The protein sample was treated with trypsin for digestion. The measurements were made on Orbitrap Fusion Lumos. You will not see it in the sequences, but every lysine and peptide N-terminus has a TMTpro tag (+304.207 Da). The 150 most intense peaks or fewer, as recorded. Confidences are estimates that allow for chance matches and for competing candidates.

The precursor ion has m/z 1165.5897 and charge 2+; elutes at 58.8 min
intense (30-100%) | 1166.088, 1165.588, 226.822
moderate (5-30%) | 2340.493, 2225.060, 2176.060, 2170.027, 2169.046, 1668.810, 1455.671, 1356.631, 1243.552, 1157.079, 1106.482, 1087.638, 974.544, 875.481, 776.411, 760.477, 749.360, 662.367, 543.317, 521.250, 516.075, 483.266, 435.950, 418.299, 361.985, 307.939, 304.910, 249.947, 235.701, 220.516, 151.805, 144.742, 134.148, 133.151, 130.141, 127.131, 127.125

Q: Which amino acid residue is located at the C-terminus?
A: Arginine, i.e. R.

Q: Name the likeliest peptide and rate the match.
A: IEDNVVIHENNVENMTR
Estimated probability: 0.99
Could also be: none in contention

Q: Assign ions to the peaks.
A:
1165.588,p++
1166.088,p++ 13C
1356.631,y11
875.481,b5
974.544,b6
418.299,b1
1243.552,y10
133.151,reporter ion
1157.079,p-NH3++
776.411,b4
1087.638,b7
127.125,reporter ion
134.148,reporter ion
662.367,b3
130.141,reporter ion
127.131,reporter ion
1106.482,y9
521.250,y4
1668.810,y14
749.360,y6

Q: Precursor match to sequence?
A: m/z calculated: 1165.5901. Resulting error: -0.4 ppm.

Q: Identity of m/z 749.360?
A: At m/z 749.360: y6, corresponding to the last 6 residues (VENMTR), charge 1+.

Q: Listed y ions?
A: y4, y6, y9, y10, y11 and y14.